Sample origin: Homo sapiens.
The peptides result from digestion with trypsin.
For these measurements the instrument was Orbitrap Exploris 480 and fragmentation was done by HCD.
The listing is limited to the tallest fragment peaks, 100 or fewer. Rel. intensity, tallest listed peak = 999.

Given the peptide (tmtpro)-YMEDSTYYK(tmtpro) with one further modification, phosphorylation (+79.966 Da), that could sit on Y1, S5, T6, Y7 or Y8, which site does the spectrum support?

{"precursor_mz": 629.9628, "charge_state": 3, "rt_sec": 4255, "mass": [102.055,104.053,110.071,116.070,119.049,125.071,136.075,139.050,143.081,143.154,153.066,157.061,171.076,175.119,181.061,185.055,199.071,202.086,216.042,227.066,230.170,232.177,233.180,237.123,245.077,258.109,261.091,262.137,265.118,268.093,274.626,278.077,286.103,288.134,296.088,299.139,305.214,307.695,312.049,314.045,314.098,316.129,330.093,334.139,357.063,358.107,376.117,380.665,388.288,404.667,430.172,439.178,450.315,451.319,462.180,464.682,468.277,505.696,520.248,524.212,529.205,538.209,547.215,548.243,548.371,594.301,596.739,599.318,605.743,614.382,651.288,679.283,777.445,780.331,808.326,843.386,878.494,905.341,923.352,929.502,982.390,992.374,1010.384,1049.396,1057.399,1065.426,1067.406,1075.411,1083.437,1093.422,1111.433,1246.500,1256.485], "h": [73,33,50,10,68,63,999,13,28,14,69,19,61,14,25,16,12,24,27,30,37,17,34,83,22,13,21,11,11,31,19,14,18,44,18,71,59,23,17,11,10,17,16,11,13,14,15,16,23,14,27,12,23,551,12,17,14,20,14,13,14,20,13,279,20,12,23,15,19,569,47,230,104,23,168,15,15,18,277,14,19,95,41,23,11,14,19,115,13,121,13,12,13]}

b1+ at 548.243, b2+ at 679.283 and b4+ at 923.352: consistent with Y1, not with S5. Y1, not T6, is consistent with b1+ at 548.243, b2+ at 679.283 and b4+ at 923.352. Compatible with b1+ at 548.243, b2+ at 679.283 and b4+ at 923.352: Y1. Not compatible: Y7. Modified at Y1: (tmtpro)-Y(ph)MEDSTYYK(tmtpro).

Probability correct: 99%
Interpreted peaks:
| m/z | ion |
|---|---|
| 451.32 | y1+ |
| 614.38 | y2+ |
| 307.70 | y2++ |
| 777.45 | y3+ |
| 878.49 | y4+ |
| 548.24 | b1+ |
| 679.28 | b2+ |
| 808.33 | b3+ |
| 923.35 | b4+ |
| 1010.38 | b5+ |
| 1111.43 | b6+ |
| 905.34 | b4-H2O+ |
| 992.37 | b5-H2O+ |
| 1093.42 | b6-H2O+ |
| 1256.49 | b7-H2O+ |
| 520.25 | a1+ |
| 651.29 | a2+ |
| 780.33 | a3+ |
| 982.39 | a5+ |
| 1083.44 | a6+ |
| 227.07 | int ED-H2O |
| 237.12 | int TY-CO |
| 245.08 | int ED |
| 261.09 | int ME |
| 265.12 | int TY |
| 358.11 | int MED-H2O |
| 376.12 | int MED |
| 102.06 | imm(E) |
| 104.05 | imm(M) |
| 136.08 | imm(Y) |
| 216.04 | imm(Y(ph)) |
| 305.21 | intact tag |